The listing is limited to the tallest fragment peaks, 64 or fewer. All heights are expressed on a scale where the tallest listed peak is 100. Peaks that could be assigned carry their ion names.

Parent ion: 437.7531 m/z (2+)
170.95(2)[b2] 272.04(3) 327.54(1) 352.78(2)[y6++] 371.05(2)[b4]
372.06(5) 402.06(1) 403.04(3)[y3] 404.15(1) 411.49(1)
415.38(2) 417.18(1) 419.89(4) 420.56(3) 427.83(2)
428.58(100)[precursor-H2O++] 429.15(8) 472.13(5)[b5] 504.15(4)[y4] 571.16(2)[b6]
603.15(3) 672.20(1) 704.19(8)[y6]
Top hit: AVISTVER
Estimated confidence: favoured, 65%
Other possibilities: -
Neutral mass: 873.492 Da

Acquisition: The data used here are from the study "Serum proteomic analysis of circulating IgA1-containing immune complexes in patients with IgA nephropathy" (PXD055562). Source species: Homo sapiens. Proteolysis was carried out with trypsin. Measurements were performed with LTQ Orbitrap Velos as the instrument. MS2 resolution: low (0.5 m/z tolerance).